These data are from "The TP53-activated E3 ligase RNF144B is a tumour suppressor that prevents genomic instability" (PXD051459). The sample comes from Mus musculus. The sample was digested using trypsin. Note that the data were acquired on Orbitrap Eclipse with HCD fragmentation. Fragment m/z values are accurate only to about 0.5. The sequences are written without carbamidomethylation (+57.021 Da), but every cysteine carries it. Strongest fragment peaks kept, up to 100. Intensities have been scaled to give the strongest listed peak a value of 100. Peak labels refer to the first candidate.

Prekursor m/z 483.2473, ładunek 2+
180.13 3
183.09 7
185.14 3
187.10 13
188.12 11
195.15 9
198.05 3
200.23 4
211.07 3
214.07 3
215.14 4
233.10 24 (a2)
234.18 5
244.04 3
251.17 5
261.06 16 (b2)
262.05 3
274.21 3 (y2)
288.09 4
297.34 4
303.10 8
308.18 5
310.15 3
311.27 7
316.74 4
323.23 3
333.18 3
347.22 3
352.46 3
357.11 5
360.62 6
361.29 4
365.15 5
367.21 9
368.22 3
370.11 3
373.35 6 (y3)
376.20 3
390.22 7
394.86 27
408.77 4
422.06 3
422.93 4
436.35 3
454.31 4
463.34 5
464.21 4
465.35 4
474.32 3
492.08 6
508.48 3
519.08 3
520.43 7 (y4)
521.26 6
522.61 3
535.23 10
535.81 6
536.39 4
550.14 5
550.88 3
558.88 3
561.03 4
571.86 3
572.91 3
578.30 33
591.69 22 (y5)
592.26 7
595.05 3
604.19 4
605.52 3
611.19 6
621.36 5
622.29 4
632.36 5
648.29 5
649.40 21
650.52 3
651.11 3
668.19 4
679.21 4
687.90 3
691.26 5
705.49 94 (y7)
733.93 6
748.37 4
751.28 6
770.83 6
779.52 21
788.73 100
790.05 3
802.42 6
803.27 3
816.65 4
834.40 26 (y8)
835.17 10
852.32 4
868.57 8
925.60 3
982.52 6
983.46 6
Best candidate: MEGGAFVVR
P(correct): 0.85
Other candidates: MEGFIVNR [0.15]
Mods: none
Elemental formula: C42H68N12O12S
Precursor error: +0.0 ppm
Intensity explained: 25%
Backbone bonds with an ion: 6 of 8
Protein match: CST complex subunit TEN1 (Ten1, Q9D7K2)
Observed mass: 964.480 Da
Order not shown by the fragments: V8-R9